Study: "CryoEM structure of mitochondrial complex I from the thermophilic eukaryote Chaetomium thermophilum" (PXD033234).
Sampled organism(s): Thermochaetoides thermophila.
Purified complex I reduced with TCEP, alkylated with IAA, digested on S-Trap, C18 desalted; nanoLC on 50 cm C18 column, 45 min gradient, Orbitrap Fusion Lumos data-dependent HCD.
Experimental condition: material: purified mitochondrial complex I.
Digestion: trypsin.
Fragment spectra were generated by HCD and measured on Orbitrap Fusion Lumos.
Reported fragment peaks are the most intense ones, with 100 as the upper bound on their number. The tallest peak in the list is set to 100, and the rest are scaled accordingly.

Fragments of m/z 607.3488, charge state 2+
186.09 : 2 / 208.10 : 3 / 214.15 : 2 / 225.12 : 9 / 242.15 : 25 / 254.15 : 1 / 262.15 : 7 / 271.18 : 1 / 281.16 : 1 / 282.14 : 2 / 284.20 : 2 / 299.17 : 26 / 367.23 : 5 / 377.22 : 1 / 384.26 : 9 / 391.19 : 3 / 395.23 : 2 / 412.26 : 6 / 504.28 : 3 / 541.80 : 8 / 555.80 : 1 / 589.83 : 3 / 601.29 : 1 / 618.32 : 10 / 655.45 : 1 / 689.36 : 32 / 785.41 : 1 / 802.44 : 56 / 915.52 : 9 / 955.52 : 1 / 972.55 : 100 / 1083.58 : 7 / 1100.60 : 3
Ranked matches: {"LQGIIANIESR": "99%"}
PTMs: none; Calculated monoisotopic mass: 1212.6826 Da; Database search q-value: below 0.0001; From protein: Adenylate kinase (ADK1, G0RY15); Measured neutral mass: 1212.683 Da; Order not fixed by the main ion series: S10-R11
Peaks accounted for: 972.55 is y(9), 802.44 is y(7), 689.36 is y(6), 299.17 is b(3), 242.15 is b(2), 618.32 is y(5), 915.52 is y(8), 384.26 is a(4), 225.12 is b(2)-NH3, 541.80 is y(10)-H2O 2+, 1083.58 is y(10)-NH3, 262.15 is y(2), 412.26 is b(4), 391.19 is y(3), 504.28 is y(4), 1100.60 is y(10), 395.23 is b(4)-NH3, 186.09 is int(QG), 284.20 is int(GII), 214.15 is a(2), 282.14 is b(3)-NH3, 955.52 is y(9)-NH3, 785.41 is y(7)-NH3, 601.29 is y(5)-NH3, 281.16 is b(3)-H2O, 271.18 is a(3)